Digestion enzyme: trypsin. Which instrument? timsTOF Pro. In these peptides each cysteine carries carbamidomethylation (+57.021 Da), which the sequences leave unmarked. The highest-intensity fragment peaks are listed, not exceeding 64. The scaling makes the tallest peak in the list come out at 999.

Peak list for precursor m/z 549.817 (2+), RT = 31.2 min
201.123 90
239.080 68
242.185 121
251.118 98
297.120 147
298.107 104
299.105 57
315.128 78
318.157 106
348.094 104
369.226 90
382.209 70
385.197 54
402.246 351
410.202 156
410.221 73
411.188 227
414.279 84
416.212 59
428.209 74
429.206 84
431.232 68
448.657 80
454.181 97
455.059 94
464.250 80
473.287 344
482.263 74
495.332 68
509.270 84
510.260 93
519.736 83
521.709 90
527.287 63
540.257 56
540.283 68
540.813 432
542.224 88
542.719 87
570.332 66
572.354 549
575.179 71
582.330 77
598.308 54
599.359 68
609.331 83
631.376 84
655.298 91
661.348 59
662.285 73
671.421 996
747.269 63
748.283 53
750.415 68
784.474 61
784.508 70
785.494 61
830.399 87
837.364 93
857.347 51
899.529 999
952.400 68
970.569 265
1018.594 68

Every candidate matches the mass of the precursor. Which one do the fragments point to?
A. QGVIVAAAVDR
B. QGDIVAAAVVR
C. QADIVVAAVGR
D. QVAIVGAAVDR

Choice C (QADIVVAAVGR). Ion types: b and y; matched: 1 for A, 1 for B, 10 for C and 1 for D.

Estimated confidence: 0.99
Peak labels:
y9	899.529
y7	671.421
y6	572.354
prec-H2O++	540.813
y4	402.246
y5	473.287
y10	970.569
b4-NH3	411.188
b4-H2O	410.202
b3-H2O	297.120
b3-NH3	298.107
b5-NH3	510.260
b5-H2O	509.270
b6-NH3	609.331
b3	315.128
b4	428.209
y8	784.508
b8-H2O	750.415
b5	527.287